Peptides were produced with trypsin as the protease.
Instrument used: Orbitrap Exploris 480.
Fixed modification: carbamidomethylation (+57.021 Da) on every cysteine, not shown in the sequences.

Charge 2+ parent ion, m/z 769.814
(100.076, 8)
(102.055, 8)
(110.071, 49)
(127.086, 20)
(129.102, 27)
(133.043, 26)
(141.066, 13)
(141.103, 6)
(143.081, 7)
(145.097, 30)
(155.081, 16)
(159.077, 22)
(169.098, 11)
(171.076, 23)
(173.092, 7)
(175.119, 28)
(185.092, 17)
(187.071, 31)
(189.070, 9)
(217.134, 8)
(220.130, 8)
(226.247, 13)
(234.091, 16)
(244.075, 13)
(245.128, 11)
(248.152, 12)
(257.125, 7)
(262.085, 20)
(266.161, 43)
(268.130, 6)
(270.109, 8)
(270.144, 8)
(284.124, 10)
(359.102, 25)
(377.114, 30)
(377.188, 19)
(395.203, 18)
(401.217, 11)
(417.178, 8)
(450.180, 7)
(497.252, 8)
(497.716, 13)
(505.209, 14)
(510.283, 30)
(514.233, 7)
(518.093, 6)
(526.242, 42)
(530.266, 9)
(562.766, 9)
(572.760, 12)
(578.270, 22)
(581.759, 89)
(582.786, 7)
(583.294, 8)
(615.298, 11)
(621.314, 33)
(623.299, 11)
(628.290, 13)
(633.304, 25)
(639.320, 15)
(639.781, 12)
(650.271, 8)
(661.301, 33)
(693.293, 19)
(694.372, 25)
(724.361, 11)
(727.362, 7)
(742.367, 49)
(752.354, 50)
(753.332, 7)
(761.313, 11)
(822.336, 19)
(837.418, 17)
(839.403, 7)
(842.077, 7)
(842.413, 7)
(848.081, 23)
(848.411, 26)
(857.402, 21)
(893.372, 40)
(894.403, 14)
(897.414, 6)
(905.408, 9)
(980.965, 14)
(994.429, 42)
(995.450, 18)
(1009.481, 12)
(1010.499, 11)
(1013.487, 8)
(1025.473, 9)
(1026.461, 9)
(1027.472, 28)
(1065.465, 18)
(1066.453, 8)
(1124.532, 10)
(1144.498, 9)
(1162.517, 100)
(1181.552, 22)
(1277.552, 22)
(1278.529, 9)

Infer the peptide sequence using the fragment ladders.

Converting the precursor at m/z 769.814 (2+) to neutral mass gives 1537.613 Da.

y series, reading in from the C-terminus, initial value water plus a proton (19.018):
y1 175.119: +156.101 = R
y3 450.180: +275.061 = perhaps C(+57.02) + D (order unknown)
y4 578.270: +128.090 = K
y5 693.293: +115.023 = D
y6 822.336: +129.043 = E
y7 893.372: +71.036 = A
y8 994.429: +101.057 = T
y9 1065.465: +71.036 = A
y10 1162.517: +97.052 = P
y11 1277.552: +115.035 = D
Gap from the last y ion to MH+: 261.07 = perhaps C(+57.02) + T, or M(+15.99) + N (order unknown)

The b-ion series, read from the N-terminus, with a start of 1.007 (one proton):
b2 262.085: +261.078 = perhaps C(+57.02) + T, or M(+15.99) + N (order unknown)
b3 377.114: +115.029 = D

Reading, N- to C-terminus: (261.078 Da)DPATAEDK(275.061 Da)R (unresolved stretches are given as masses).

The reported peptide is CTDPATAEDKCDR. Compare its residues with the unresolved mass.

Gap 261.078 -> C(+57.02)T (261.078)
Gap 275.061 -> C(+57.02)D (275.058)
The whole peptide comes to 1537.614 Da, against 1537.613 measured.

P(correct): 0.99
Ion assignments:
immonium E 102.06
a1 133.04
y1 175.12
a2 234.09
b2-H2O 244.08
b2 262.09
internal-PAT 270.14
internal-DPA 284.12
b3-H2O 359.10
b3 377.11
y3 450.18
y8^2 497.72
y10-H2O^2 572.76
y4 578.27
y10^2 581.76
y5 693.29
precursor-NH3^2 761.31
y6 822.34
y7 893.37
y8 994.43
y9 1065.47
y10-H2O 1144.50
y10 1162.52
y11 1277.55